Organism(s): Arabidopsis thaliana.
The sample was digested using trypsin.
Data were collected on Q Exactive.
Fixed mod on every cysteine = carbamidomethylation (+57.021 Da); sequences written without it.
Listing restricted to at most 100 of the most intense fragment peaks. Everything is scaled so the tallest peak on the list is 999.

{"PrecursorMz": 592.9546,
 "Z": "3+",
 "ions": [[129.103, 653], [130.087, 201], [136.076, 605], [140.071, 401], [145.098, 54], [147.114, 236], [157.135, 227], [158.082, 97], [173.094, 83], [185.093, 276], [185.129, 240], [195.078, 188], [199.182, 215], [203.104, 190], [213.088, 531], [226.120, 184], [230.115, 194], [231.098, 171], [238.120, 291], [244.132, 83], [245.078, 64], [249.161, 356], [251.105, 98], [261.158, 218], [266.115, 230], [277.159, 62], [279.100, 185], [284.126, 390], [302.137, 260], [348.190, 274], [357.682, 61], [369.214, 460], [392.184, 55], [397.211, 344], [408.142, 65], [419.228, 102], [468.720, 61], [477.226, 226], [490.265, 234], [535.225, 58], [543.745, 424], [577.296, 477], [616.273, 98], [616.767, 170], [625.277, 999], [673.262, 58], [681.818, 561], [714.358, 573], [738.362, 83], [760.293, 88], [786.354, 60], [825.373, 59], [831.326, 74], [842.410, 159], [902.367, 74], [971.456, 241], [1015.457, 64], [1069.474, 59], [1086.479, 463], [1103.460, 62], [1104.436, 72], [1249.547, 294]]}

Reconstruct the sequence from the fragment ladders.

Precursor record: m/z 592.9546 | charge 3+ | neutral mass 1775.842 Da.

The y series is read from the C-terminus and starts from water plus a proton (19.018):
y1 147.114: +128.096 = K
y2 261.158: +114.044 = N
y3 348.190: +87.032 = S
y4 419.228: +71.038 = A
y5 490.265: +71.037 = A
y6 577.296: +87.031 = S
y7 714.358: +137.062 = H
y8 842.410: +128.052 = Q
y9 971.456: +129.046 = E
y10 1086.479: +115.023 = D
y11 1249.547: +163.068 = Y
What remains between the final y ion and the whole peptide (MH+)? 527.30 = an unassigned stretch

Series: b; read from: N-terminus; start: a proton (1.007):
b2 231.098: +230.091 = a gap, perhaps E + T, or M + V
b3 302.137: +71.039 = A

Joining the ladders at b 302.137 and y 1249.547: 226.17 = perhaps L/I + L/I

These singly charged ions give only part of the sequence: {230.091}A{226.17}YDEQHSAASNK.

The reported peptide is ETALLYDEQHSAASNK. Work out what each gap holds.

ET weighs 230.090, for the gap of 230.091.
LL weighs 226.168, for the gap of 226.17.
Its calculated mass is 1775.833 Da, and the precursor gives 1775.842.

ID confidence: very strong, 99%
Marked peaks: 129.103: y1-H2O, 130.087: y1-NH3, 136.076: imm. Y, 145.098: int(TA-CO), 147.114: y1, 157.135: int(AL-CO), 173.094: int(TA), 185.129: int(AL), 203.104: a2, 213.088: b2-H2O, 230.115: int(SAA), 231.098: b2, 244.132: y2-NH3, 245.078: int(DE), 251.105: int(YD-CO), 261.158: y2, 279.100: int(YD), 284.126: b3-H2O, 302.137: b3, 348.190: y3, 357.682: y7(2+), 392.184: int(LYD), 397.211: b4-H2O, 408.142: int(YDE), 419.228: y4, 477.226: y9-H2O(2+), 490.265: y5, 535.225: y10-NH3(2+), 543.745: y10(2+), 577.296: y6, 616.273: y11-H2O(2+), 616.767: y11-NH3(2+), 625.277: y11(2+), 681.818: y12(2+), 714.358: y7, 738.362: y13(2+), 825.373: y8-NH3, 842.410: y8, 971.456: y9, 1069.474: y10-NH3, 1086.479: y10, 1249.547: y11